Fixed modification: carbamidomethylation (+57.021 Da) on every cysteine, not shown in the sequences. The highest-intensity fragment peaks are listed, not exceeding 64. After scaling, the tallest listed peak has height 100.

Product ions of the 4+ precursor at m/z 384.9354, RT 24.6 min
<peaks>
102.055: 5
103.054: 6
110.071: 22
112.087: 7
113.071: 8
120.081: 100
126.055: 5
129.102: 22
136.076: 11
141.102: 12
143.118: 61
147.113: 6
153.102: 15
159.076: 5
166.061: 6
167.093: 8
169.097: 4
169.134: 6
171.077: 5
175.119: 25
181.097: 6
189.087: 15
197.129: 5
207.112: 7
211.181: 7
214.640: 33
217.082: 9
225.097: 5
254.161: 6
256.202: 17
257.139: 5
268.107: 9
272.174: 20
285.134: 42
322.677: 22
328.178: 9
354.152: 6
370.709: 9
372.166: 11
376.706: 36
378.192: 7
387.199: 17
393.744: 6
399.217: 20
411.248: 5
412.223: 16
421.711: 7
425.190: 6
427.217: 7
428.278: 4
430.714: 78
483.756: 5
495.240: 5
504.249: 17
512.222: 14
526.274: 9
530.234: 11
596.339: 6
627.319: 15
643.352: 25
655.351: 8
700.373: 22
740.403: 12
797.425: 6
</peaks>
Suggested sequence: FHSASFSETDRPR, 99%
Mods: none
Theoretical neutral mass: 1535.7117 Da
Matched intensity: 56%
Backbone bonds with an ion: 9 of 12
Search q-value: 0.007
Species: Equus caballus
Observed mass: 1535.712 Da
Peptide ends: one end was not made by the enzyme
Interpreted peaks:
mz,ion
102.055,imm. E
110.071,imm. H
112.087,imm. R-NH3
120.081,imm. F
159.076,int SA
175.119,y1
189.087,int SE-CO
214.640,y3^2
217.082,int SE
225.097,int HS
254.161,y2-H2O
257.139,a2
272.174,y2
285.134,b2
322.677,y5^2
354.152,b3-H2O
372.166,b3
378.192,y6-H2O^2
387.199,y6^2
411.248,y3-NH3
421.711,y7-H2O^2
425.190,b4-H2O
430.714,y7^2
495.240,y8-H2O^2
504.249,y8^2
512.222,b5-H2O
526.274,y4-NH3
530.234,b5
627.319,y5-NH3

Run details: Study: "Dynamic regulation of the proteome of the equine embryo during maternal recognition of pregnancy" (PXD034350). Biological source: Equus caballus. The sample: material: embryo (conceptus). The protein sample was treated with trypsin for digestion. Instrument: Q Exactive HF, HCD.